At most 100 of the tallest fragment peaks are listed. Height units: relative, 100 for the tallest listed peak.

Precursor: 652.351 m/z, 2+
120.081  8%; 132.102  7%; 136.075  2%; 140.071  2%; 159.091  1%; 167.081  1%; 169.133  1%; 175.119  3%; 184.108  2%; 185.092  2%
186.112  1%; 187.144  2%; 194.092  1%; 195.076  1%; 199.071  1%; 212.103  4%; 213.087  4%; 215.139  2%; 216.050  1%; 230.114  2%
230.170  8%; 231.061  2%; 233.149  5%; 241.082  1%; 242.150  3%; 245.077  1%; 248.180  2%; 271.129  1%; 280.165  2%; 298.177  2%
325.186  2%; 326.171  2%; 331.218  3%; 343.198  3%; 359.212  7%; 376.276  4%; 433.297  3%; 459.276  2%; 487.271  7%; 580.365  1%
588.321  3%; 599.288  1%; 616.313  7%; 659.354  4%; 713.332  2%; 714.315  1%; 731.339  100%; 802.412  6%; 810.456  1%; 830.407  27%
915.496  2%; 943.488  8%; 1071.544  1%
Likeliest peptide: (+229.16)-EQEDVLQTL, probability 99%
Theoretical neutral mass: 1302.6870 Da; Bonds covered: 8 of 8; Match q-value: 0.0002; From protein: Interferon gamma receptor 2 (IFNGR2, P38484); Protein positions: 329-337
Assigned peaks: 132.102 -> y1; 212.103 -> int. QT-H2O; 215.139 -> y2-H2O; 230.114 -> int. QT; 230.170 -> intact tag; 233.149 -> y2; 242.150 -> int. LQ; 245.077 -> int. ED; 331.218 -> a1; 343.198 -> y3-H2O; 359.212 -> b1; 459.276 -> a2; 487.271 -> b2; 588.321 -> a3; 599.288 -> b3-NH3; 616.313 -> b3; 713.332 -> b4-H2O; 714.315 -> b4-NH3; 731.339 -> b4; 802.412 -> a5; 830.407 -> b5; 915.496 -> a6; 943.488 -> b6; 1071.544 -> b7

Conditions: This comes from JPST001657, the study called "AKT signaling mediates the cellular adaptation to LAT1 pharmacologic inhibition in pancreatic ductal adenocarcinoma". In terms of species, the sample is from Homo sapiens. Sample conditions: strain: MIA PaCa-2; material: cells. For digestion, trypsin was used. Instrument used: Q Exactive.